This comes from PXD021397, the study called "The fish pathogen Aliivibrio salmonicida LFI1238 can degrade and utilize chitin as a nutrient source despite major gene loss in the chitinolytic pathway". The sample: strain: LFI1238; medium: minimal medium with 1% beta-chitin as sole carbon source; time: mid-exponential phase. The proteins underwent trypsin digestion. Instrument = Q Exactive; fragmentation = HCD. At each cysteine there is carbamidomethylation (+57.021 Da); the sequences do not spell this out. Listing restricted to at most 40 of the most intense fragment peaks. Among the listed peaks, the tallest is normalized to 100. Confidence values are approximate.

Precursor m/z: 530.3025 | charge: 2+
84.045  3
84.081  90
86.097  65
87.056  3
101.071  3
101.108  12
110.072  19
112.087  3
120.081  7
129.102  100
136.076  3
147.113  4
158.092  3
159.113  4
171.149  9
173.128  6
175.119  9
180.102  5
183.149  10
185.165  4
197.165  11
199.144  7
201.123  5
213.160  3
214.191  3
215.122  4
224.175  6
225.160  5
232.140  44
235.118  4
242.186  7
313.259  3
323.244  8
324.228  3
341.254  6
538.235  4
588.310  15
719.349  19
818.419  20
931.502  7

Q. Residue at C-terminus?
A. Arginine (R)

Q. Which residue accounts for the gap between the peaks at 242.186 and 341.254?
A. Gap: 99.068 | Match: valine (V) | Residue mass: 99.068

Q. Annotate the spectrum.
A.
mz,ion
175.12,y1 +R
232.14,y2 +G
588.31,y6
719.35,y7 +M
818.42,y8 +V
931.50,y9 +L
242.19,b2 +KL
341.25,b3 +V
158.09,y1-NH3
224.18,b2-H2O
225.16,b2-NH3
323.24,b3-H2O
324.23,b3-NH3
101.11,a1
214.19,a2
313.26,a3
185.17,internal LV-CO
213.16,internal LV
84.08,Imm-K-NH3
86.10,Imm-L/I
112.09,Imm-R-NH3

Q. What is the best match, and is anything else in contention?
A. KLVMGLADGR
How sure: 99%
Alternatives: none close

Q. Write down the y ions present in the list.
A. y1, y2, y6, y7, y8 and y9.